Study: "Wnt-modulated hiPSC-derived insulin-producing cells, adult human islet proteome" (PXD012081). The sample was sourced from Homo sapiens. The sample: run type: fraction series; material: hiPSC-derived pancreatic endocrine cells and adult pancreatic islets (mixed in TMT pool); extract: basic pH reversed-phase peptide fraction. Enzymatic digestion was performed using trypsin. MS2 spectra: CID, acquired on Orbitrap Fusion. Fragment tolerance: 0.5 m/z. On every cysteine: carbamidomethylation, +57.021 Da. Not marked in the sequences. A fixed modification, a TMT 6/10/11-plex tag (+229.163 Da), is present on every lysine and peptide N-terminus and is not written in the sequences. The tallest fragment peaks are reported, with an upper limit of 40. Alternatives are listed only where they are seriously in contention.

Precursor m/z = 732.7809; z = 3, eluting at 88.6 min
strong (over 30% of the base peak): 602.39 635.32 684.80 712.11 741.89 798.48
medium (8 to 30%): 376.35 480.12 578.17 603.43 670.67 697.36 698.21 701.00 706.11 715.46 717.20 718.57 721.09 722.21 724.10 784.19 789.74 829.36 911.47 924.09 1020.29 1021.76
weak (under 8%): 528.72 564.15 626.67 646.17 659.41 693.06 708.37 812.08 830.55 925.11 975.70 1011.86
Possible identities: {"IKEEPVNVNIPEK": "very high, 99%"}
Mods: only the fixed ones
Calculated monoisotopic mass: 2195.3134 Da
Bonds covered: 7 of 12
Protein: Lysine-specific demethylase RSBN1L (RSBN1L, Q6PCB5)
Neutral mass: 2195.321 Da
Order not fixed by the main ion series: I1-E4, P5-V6, P11-E12
Ions assigned: 376.35 -> y1; 480.12 -> b4(2+); 578.17 -> b6(2+); 602.39 -> y3; 603.43 -> y3 M+1; 635.32 -> b7(2+); 684.80 -> b8(2+) or y10(2+); 697.36 -> y4-H2O; 715.46 -> y4; 741.89 -> b9(2+); 829.36 -> y5; 830.55 -> y5 M+1; 911.47 -> b12(2+) or y6-NH3